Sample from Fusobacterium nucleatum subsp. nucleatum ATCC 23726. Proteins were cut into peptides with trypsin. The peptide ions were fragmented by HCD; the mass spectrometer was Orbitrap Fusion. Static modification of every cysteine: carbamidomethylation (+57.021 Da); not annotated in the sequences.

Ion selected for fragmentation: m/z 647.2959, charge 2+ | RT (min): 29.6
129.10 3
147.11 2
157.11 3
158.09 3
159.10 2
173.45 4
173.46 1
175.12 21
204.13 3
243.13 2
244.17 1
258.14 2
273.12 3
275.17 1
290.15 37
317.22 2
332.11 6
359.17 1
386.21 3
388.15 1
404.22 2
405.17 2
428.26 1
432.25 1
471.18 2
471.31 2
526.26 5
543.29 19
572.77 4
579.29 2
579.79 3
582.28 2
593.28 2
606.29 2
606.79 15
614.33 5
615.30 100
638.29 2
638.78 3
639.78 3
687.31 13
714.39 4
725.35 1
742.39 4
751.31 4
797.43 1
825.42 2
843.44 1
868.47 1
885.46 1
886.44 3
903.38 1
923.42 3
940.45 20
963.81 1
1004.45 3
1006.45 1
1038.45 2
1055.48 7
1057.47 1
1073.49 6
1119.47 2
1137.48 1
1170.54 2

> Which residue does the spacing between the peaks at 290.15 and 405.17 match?
Gap 115.02: aspartate (D), residue mass 115.03.

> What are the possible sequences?
1) RGLTDAQM(ox)DDR (99%)

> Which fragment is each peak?
615.30 (parent-CH4SO++) | 290.15 (y2+) | 175.12 (y1+) | 940.45 (b9-CH4SO+) | 543.29 (b5+) | 687.31 (y6-CH4SO+) | 1055.48 (b10-CH4SO+) | 1073.49 (y10-CH4SO+) | 526.26 (b5-NH3+) | 614.33 (b6+) | 751.31 (y6+) | 742.39 (b7+) | 714.39 (a7+) | 157.11 (y1-H2O+) | 1004.45 (b9+) | 273.12 (y2-NH3+) | 638.78 (parent-NH3++) | 158.09 (y1-NH3+) | 638.29 (parent-H2O++) | 1119.47 (b10+) | 405.17 (y3+) | 825.42 (b8-CH4SO+) | 903.38 (y8-CH4SO+) | 725.35 (b7-NH3+) | 1137.48 (y10+) | 428.26 (b4+) | 388.15 (y3-NH3+)

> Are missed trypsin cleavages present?
1, located after R1.

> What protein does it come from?
Acetate kinase (ackA, Q8RED7), residues 257 to 267.